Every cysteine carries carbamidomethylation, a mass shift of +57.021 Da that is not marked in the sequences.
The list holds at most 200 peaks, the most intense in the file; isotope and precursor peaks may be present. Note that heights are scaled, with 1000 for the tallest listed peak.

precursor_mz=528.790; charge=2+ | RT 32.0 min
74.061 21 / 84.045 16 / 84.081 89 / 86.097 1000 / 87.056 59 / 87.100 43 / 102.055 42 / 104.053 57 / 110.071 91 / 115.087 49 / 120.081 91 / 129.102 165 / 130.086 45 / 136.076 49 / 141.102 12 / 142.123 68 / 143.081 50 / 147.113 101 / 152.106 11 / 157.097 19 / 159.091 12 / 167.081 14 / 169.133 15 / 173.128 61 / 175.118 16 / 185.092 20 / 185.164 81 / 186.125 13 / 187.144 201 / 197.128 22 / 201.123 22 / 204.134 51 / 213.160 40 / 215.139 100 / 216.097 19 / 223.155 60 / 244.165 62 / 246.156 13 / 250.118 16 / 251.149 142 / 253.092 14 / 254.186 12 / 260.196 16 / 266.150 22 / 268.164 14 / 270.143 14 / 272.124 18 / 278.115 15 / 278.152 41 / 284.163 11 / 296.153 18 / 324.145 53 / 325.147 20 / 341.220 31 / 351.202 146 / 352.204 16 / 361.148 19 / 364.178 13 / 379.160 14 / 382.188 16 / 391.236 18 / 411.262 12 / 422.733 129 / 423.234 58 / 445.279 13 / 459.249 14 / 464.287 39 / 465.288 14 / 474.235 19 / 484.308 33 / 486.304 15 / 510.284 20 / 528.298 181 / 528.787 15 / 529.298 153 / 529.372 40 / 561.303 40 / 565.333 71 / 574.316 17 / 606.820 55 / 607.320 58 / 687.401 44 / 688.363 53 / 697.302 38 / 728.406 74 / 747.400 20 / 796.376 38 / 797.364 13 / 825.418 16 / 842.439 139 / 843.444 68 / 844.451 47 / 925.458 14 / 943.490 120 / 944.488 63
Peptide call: ITNYTIFGK (high, 99%)
Modified residues: none
Calculated mass: 1055.5651 Da
Taxon: Nezara viridula
Peaks accounted for: {"86.10": "imm L/I", "187.14": "a2", "129.10": "y1-18", "351.20": "y3", "842.44": "y7", "943.49": "y8", "147.11": "y1", "215.14": "b2", "120.08": "imm F", "84.08": "imm K-17", "565.33": "y5", "843.44": "y7 M+1", "944.49": "y8 M+1", "87.06": "imm N", "688.36": "b6-18", "204.13": "y2", "136.08": "imm Y", "844.45": "y7 M+2", "130.09": "y1-17", "87.10": "imm L/I M+1", "464.29": "y4", "197.13": "b2-18", "74.06": "imm T", "216.10": "internal TN", "361.15": "internal TNY-18", "474.24": "b4-18", "825.42": "y7-17", "352.20": "y3 M+1", "250.12": "internal NY-28", "528.79": "precursor^2+", "278.12": "internal NY", "465.29": "y4 M+1", "379.16": "internal TNY", "186.13": "y2-18"}

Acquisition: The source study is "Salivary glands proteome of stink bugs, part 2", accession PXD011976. The sample is from Nezara viridula. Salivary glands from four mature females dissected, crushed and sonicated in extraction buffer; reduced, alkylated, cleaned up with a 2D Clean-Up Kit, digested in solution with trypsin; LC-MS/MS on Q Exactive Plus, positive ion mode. The peptides come from proteins digested with trypsin. Source instrument: Q Exactive Plus.